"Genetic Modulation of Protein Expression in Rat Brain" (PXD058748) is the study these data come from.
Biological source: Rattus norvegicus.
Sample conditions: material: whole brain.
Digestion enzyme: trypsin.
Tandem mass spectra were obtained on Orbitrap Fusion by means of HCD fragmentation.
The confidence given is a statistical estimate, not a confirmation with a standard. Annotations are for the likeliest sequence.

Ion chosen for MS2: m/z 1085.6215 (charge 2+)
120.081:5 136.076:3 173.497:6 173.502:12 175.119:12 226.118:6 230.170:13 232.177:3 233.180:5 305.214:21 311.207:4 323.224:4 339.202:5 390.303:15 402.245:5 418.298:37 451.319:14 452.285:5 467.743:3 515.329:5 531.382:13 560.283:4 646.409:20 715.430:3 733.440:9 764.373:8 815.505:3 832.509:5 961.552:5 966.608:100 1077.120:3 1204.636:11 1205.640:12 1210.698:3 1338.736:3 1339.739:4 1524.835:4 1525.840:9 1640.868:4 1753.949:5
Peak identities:
175.12 → y1+
402.25 → y4+
515.33 → y5+
966.61 → y10+
1338.74 → y13+
1524.84 → y15+
418.30 → b1+
531.38 → b2+
646.41 → b3+
733.44 → b4+
832.51 → b5+
961.55 → b6+
1204.64 → b8+
715.43 → b4-H2O+
390.30 → a1+
226.12 → internal PGA
339.20 → internal PGAL
452.29 → internal PGALL
305.21 → tag ion
1205.64 → b8+ isotope
1339.74 → y13+ isotope
Proposed peptides:
#1 (tmtpro)-LLDSVEQDPGALLLGAVR [99%]
Mods: a TMTpro tag on the N-terminus; Elemental formula: C90[13C]7H165N23[15N]2O30; Calculated monoisotopic mass: 2169.2330 Da; Share of listed intensity explained: 73%; Cleavages seen: 10 of 17; Precursor neutral mass: 2169.228 Da; Order not fixed by the main ion series: Q7-D8, P9-L13, G15-V17